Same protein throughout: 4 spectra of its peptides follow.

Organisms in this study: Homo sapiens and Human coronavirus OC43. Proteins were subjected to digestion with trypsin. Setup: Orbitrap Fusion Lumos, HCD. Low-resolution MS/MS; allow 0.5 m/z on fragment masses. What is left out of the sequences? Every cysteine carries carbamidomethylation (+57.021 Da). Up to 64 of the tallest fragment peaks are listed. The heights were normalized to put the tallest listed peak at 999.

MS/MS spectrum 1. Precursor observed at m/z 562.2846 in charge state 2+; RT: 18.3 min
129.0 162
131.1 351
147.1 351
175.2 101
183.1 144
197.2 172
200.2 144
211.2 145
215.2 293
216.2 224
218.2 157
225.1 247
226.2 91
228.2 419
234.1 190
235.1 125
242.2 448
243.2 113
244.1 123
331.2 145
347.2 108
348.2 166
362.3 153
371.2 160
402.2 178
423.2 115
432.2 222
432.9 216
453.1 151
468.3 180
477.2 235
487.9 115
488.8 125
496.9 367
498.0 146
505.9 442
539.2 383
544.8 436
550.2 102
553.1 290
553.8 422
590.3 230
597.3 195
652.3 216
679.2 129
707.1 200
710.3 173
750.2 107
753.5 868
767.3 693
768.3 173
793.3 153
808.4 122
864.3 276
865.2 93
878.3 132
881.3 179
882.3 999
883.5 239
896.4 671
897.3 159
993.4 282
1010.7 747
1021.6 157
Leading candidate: LQEYIDSQK
Conf.: 0.98
Fragment assignments:
| m/z | ion |
|---|---|
| 147.1 | y1 |
| 362.3 | y3 |
| 477.2 | y4 |
| 590.3 | y5 |
| 753.5 | y6 |
| 882.3 | y7 |
| 1010.7 | y8 |
| 505.9 | y8(2+) |
| 242.2 | b2 |
| 371.2 | b3 |
| 129.0 | y1-H2O |
| 993.4 | y8-NH3 |
| 225.1 | b2-NH3 |
| 553.1 | prec-H2O(2+) |
| 883.5 | y7 M+1 |

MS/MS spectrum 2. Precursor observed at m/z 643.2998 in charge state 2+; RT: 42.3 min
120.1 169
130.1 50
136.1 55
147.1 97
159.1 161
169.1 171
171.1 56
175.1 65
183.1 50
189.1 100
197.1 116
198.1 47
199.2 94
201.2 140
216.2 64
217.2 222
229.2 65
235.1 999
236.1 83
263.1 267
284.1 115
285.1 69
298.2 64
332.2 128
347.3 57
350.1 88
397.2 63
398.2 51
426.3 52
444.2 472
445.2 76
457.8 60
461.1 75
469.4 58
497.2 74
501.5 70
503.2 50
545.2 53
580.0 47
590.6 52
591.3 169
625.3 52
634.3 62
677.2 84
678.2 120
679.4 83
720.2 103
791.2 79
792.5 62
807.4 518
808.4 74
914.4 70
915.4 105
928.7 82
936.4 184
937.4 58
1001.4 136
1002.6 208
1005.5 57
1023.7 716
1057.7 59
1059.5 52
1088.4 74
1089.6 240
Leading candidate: DFSESEFPSIK
Conf.: 0.99
Fragment assignments:
| m/z | ion |
|---|---|
| 147.1 | y1 |
| 347.3 | y3 |
| 444.2 | y4 |
| 591.3 | y5 |
| 720.2 | y6 |
| 807.4 | y7 |
| 936.4 | y8 |
| 1023.7 | y9 |
| 263.1 | b2 |
| 350.1 | b3 |
| 130.1 | y1-NH3 |
| 426.3 | y4-H2O |
| 1005.5 | y9-H2O |
| 332.2 | b3-H2O |
| 461.1 | b4-H2O |
| 677.2 | b6-H2O |
| 235.1 | a2 |
| 634.3 | prec-H2O(2+) |
| 120.1 | imm. F |
| 445.2 | y4 M+1 |
| 808.4 | y7 M+1 |
| 937.4 | y8 M+1 |

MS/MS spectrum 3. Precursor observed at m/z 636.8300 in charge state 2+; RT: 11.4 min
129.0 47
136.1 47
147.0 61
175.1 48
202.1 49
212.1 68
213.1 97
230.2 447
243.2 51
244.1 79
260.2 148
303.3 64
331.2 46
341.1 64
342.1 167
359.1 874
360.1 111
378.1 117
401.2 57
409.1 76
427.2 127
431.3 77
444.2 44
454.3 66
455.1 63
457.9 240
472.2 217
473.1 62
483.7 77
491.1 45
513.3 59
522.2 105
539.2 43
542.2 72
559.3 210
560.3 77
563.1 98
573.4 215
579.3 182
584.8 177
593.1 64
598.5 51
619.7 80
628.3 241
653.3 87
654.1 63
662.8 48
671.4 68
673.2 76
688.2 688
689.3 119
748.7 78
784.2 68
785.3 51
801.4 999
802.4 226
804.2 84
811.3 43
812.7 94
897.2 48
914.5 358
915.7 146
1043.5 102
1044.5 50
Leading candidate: DNEIIEQQRK
Conf.: 0.99
Fragment assignments:
| m/z | ion |
|---|---|
| 147.0 | y1 |
| 303.3 | y2 |
| 431.3 | y3 |
| 559.3 | y4 |
| 688.2 | y5 |
| 801.4 | y6 |
| 401.2 | y6(2+) |
| 914.5 | y7 |
| 457.9 | y7(2+) |
| 1043.5 | y8 |
| 522.2 | y8(2+) |
| 579.3 | y9(2+) |
| 230.2 | b2 |
| 359.1 | b3 |
| 472.2 | b4 |
| 129.0 | y1-H2O |
| 542.2 | y4-NH3 |
| 671.4 | y5-NH3 |
| 212.1 | b2-H2O |
| 213.1 | b2-NH3 |
| 341.1 | b3-H2O |
| 342.1 | b3-NH3 |
| 202.1 | a2 |
| 331.2 | a3 |
| 444.2 | a4 |
| 360.1 | b3 M+1 |
| 473.1 | b4 M+1 |
| 560.3 | y4 M+1 |
| 689.3 | y5 M+1 |
| 802.4 | y6 M+1 |
| 915.7 | y7 M+1 |
| 1044.5 | y8 M+1 |

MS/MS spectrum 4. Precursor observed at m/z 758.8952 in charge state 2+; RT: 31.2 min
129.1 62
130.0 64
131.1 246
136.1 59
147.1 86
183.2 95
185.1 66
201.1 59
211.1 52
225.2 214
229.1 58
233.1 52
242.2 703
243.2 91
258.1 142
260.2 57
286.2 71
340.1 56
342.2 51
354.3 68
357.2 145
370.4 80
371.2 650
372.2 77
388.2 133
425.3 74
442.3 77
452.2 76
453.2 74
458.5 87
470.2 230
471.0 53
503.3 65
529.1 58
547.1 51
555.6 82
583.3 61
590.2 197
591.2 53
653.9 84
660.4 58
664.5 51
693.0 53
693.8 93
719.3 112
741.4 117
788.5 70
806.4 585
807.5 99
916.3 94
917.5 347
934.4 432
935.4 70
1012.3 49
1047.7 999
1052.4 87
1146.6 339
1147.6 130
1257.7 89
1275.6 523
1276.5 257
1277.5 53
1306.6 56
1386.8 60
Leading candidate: LQEVLQSESDQLK
Conf.: 0.99
Fragment assignments:
| m/z | ion |
|---|---|
| 147.1 | y1 |
| 260.2 | y2 |
| 388.2 | y3 |
| 503.3 | y4 |
| 590.2 | y5 |
| 719.3 | y6 |
| 806.4 | y7 |
| 934.4 | y8 |
| 1047.7 | y9 |
| 1146.6 | y10 |
| 1275.6 | y11 |
| 371.2 | b3 |
| 470.2 | b4 |
| 583.3 | b5 |
| 1257.7 | b11 |
| 129.1 | y1-H2O |
| 130.0 | y1-NH3 |
| 788.5 | y7-H2O |
| 916.3 | y8-H2O |
| 1386.8 | y12-NH3 |
| 225.2 | b2-NH3 |
| 354.3 | b3-NH3 |
| 452.2 | b4-H2O |
| 442.3 | a4 |
| 242.2 | b2 or y2-H2O |
| 372.2 | b3 M+1 |
| 591.2 | y5 M+1 |
| 807.5 | y7 M+1 |
| 935.4 | y8 M+1 |
| 1147.6 | y10 M+1 |
| 1276.5 | y11 M+1 |

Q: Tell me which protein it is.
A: Centromere-associated protein E (CENPE, Q02224, Homo sapiens).